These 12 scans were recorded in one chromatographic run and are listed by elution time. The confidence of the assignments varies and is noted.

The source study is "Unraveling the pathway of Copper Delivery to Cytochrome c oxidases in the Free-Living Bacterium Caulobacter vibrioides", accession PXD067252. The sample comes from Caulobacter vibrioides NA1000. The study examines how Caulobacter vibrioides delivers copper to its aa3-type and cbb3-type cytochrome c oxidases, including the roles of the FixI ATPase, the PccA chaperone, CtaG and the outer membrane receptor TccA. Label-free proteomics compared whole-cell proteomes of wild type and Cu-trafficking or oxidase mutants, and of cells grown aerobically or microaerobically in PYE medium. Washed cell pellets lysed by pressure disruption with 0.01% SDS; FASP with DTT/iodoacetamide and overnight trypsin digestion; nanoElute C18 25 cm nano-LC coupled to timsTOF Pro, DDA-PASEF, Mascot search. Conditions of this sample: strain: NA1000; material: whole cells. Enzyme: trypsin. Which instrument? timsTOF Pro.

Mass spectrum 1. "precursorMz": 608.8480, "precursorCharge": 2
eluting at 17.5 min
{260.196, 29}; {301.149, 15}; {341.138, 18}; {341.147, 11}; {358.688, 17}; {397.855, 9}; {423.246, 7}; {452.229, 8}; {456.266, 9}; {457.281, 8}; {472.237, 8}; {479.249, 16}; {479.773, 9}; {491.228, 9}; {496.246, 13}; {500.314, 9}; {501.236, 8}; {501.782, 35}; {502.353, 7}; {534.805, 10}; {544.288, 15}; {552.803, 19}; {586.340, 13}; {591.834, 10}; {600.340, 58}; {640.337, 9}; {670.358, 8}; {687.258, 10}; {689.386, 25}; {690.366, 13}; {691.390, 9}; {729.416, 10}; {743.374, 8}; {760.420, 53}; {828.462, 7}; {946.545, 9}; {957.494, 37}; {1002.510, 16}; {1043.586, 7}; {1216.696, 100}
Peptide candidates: no reliable match

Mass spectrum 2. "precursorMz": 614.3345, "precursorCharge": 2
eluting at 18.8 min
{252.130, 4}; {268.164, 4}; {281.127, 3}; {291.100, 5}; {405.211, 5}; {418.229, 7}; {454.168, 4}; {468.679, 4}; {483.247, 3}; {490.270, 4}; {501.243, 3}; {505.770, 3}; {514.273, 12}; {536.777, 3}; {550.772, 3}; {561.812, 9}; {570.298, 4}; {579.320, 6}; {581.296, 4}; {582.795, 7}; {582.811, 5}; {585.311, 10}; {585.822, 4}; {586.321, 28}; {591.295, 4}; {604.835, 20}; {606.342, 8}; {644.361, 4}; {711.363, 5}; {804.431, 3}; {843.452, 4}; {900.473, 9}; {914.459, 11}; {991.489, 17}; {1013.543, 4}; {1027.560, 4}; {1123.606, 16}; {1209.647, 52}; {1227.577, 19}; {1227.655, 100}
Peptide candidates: no reliable match

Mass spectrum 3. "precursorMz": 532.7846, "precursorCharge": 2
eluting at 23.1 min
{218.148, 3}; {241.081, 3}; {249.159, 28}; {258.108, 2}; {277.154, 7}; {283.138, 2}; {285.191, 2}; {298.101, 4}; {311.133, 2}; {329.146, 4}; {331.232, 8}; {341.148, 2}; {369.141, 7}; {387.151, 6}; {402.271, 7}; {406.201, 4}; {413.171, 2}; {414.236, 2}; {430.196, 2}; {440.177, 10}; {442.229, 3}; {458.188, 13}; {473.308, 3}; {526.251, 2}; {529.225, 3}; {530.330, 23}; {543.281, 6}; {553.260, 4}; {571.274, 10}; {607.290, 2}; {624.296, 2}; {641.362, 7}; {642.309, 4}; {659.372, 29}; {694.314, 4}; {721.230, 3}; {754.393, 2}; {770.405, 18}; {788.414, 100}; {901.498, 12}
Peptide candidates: {"YAEAVEALAK": 0.80}
Annotated peaks: y2 = 218.148, y3 = 331.232, y4 = 402.271, y9 = 901.498

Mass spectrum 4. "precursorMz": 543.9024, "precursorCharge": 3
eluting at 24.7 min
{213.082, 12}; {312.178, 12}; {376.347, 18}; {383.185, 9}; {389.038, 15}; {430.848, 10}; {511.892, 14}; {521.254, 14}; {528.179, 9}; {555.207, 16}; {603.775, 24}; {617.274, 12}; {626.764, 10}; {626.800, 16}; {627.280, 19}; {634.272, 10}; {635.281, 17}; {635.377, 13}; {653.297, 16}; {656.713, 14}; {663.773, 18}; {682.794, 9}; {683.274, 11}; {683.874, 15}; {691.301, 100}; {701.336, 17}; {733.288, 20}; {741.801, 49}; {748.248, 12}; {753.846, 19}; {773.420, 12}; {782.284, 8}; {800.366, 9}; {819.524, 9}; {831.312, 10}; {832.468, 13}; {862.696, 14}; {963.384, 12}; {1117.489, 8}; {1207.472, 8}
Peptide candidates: not identified

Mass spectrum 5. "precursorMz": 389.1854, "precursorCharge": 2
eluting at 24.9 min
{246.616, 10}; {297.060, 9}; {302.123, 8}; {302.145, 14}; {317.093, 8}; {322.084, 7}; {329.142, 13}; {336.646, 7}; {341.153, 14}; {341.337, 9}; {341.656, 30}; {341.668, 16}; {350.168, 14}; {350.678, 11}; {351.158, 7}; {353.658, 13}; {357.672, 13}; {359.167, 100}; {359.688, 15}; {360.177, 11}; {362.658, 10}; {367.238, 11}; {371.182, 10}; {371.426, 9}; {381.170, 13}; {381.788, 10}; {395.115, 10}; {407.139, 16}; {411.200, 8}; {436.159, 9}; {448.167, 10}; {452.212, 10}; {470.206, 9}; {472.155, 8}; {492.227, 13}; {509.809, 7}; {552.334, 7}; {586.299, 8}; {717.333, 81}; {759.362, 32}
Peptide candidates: none found

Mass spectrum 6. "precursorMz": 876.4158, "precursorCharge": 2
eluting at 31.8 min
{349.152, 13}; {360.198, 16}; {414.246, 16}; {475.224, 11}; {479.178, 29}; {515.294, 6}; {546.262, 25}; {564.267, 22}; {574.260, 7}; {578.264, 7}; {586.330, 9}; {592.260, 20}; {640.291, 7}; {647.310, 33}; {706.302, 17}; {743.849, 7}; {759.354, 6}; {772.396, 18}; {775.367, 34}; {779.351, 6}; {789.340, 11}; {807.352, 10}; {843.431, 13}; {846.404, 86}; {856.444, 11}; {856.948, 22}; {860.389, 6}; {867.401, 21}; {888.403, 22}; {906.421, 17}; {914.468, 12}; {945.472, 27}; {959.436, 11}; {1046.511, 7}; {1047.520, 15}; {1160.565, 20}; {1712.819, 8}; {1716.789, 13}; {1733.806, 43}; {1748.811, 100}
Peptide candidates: unidentified
Seems to contain ions of: FEAMVEQAAGEATPAAR/2 at m/z 874.92, with y4 = 414.246, y5 = 515.294, b5 = 578.264, y6 = 586.330, y8 = 772.396, y9 = 843.431, y10 = 914.468

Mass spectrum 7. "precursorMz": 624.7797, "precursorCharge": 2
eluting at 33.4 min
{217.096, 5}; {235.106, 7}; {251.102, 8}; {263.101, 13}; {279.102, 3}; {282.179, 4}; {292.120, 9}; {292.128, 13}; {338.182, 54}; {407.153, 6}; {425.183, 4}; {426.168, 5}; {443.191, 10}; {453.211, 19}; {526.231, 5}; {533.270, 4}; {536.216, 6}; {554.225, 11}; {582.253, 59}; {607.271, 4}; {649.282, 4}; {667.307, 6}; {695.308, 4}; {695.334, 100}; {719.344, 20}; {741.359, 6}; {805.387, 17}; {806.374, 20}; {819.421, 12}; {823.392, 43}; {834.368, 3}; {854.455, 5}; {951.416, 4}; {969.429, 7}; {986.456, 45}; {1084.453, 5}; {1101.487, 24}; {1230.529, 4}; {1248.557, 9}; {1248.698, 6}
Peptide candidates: {"FYDRFTEDR": 0.25}
Annotated peaks: b3 = 426.168, y5-H2O = 649.282, y5 = 667.307, y6-H2O = 805.387, y6-NH3 = 806.374, y6 = 823.392, y8-NH3 = 1084.453, y8 = 1101.487, p = 1248.557

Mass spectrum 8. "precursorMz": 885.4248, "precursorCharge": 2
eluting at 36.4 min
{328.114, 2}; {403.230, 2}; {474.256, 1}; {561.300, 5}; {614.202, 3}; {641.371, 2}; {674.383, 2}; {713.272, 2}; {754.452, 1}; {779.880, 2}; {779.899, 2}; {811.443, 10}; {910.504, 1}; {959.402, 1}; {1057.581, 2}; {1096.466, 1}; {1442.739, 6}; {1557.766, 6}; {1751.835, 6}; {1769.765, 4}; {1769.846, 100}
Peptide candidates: no peptide assigned

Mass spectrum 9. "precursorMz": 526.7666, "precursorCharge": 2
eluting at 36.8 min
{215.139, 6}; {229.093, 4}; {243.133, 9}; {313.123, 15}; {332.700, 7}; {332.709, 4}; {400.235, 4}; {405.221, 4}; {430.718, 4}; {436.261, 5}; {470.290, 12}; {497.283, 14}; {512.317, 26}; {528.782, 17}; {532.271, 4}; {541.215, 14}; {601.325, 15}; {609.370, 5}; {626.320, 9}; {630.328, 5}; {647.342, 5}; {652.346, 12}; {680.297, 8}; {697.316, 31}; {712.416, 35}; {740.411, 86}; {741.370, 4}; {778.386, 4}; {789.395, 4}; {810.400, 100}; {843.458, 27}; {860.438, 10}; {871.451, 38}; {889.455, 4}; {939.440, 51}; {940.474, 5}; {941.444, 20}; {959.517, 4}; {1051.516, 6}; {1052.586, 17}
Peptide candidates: none found

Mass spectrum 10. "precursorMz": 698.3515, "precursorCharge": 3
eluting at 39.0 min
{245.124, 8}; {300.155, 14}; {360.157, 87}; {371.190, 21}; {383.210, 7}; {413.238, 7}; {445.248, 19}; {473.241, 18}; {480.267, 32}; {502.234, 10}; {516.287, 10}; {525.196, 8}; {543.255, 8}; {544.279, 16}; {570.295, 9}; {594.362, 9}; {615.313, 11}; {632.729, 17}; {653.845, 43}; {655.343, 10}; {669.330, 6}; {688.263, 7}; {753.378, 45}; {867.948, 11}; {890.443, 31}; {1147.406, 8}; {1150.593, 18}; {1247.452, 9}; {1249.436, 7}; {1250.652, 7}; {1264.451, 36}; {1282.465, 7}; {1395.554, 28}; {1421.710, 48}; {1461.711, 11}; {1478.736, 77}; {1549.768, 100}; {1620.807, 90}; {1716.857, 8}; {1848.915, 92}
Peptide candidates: no reliable match
Seems to contain ions of: LMDLAAGNGVFLHC[Carbamidomethyl]LPAHR/3 at m/z 698.02, with b3 = 360.157, b4 = 473.241, y4 = 480.267, b5 = 544.279, b6 = 615.313, y6 = 753.378, y7 = 890.443, y9 = 1150.593

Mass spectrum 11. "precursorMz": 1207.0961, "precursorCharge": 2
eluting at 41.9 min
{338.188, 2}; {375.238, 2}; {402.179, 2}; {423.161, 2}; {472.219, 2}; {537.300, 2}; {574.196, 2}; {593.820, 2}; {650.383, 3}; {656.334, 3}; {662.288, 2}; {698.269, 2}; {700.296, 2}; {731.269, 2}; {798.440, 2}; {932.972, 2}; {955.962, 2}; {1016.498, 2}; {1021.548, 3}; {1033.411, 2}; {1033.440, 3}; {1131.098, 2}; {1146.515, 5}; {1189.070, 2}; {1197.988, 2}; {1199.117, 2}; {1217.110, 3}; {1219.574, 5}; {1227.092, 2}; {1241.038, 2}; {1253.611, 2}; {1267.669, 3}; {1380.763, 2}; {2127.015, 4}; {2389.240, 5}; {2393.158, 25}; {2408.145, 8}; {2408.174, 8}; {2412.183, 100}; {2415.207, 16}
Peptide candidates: unassigned

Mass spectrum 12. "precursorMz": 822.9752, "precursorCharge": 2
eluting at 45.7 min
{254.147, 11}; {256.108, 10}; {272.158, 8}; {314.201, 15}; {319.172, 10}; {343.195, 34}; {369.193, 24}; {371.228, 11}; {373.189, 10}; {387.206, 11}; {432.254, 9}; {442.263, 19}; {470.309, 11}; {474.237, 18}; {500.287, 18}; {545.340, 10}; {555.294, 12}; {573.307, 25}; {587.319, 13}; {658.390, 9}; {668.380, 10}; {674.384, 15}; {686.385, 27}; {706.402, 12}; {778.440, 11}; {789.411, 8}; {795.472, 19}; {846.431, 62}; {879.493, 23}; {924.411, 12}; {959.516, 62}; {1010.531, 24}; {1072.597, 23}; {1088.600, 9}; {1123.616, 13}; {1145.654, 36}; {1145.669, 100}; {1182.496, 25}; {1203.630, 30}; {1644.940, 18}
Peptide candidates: {"WSILPGPVPIDVPVR": 0.90}
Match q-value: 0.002 | Protein's organism: Caulobacter vibrioides
Annotated peaks: b2-H2O = 256.108, b3-H2O = 369.193, b3 = 387.206, y4 = 470.309, b4 = 500.287, y7-NH3 = 778.440, y7 = 795.472, y11 = 1145.669, p = 1644.940
Probably mixed in: VTAAVMIIGDEILSGR/2 at m/z 822.95, with y3 = 319.172, b4 = 343.195, y4 = 432.254, b5 = 442.263, y5 = 545.340, b6 = 573.307, y6 = 674.384, y7 = 789.411, y8 = 846.431, y9 = 959.516, y10 = 1072.597